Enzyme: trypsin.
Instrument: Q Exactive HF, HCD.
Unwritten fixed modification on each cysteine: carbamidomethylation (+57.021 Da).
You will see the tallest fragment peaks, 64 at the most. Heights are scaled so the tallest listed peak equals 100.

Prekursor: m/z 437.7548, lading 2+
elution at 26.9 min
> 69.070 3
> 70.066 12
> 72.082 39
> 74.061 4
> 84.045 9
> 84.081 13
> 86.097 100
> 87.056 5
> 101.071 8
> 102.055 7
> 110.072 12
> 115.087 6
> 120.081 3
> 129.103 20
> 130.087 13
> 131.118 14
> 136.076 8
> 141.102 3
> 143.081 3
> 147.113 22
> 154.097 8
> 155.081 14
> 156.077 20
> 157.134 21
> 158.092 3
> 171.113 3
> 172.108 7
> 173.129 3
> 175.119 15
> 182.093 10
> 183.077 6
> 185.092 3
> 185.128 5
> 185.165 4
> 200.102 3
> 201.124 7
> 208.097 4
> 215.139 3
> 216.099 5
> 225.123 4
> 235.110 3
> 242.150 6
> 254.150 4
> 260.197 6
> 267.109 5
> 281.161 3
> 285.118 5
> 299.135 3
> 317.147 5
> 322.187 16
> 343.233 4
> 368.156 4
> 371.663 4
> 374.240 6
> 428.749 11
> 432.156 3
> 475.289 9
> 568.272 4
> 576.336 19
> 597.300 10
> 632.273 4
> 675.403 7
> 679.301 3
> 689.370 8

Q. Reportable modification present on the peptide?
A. No, none to report.

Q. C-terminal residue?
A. Lysine, symbol K.

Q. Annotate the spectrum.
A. y1 147.113 | y2 260.197 | y3 374.240 | y4 475.289 | y5 576.336 | y6 675.403 | b2 200.102 | y1-H2O 129.103 | y1-NH3 130.087 | b2-H2O 182.093 | b2-NH3 183.077 | b3-H2O 281.161 | b6-H2O 597.300 | a1 101.071 | a2 172.108 | parent-H2O++ 428.749 | internal AV 171.113 | internal VT-CO 173.129 | internal VT 201.124 | internal TN 216.099 | internal TTN-H2O 299.135 | internal TTN 317.147 | immonium V 72.082 | immonium T 74.061 | immonium Q-NH3 84.045 | immonium K-NH3 84.081 | immonium L/I 86.097 | immonium N 87.056

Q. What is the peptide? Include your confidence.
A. QAVTTNIK
Estimated confidence: firm, 99%